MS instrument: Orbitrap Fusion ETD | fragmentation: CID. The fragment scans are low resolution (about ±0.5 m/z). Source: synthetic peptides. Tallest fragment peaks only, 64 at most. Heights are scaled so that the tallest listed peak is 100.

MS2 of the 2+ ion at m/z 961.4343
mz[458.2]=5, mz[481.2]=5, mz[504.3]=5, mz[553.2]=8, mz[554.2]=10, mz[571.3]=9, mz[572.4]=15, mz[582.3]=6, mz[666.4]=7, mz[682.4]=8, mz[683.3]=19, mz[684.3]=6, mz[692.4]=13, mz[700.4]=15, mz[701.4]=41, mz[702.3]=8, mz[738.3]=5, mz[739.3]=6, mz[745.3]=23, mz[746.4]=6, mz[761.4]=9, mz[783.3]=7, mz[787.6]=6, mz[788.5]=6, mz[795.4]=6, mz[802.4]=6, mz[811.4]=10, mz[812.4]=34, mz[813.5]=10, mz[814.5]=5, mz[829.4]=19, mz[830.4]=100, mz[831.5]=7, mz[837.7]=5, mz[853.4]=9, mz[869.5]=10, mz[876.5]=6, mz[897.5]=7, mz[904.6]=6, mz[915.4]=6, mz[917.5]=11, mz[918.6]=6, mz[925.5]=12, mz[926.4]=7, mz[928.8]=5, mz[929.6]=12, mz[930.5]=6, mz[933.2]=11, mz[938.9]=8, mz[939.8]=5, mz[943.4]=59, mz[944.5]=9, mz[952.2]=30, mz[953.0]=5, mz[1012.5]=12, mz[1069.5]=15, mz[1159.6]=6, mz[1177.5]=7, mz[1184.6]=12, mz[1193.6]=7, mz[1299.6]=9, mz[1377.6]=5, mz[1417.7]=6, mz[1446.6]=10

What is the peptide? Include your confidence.
  ALGSFFDDGPGIYTSC[Carbamidomethyl]SK (prob. 99%)

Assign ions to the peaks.
p-H2O^2 (952.2), y6 (745.3), y10 (1069.5), y11 (1184.6), y9 (1012.5), y13 (1446.6), y16^2 (869.5), b8 (853.4), y12 (1299.6), b12 (1177.5), y8-H2O (897.5), y5 (582.3), y8 (915.4), y6+i (746.4), b12-H2O (1159.6), b5-H2O (458.2), y4 (481.2), b7 (738.3)

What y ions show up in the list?
y4, y5, y6, y8, y9, y10, y11, y12, y13 and y16.

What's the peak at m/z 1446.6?
The signal at m/z 1446.6 corresponds to y13, namely the last 13 residues (FDDGPGIYTSCSK), charge 1+.

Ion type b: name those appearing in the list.
b7, b8 and b12.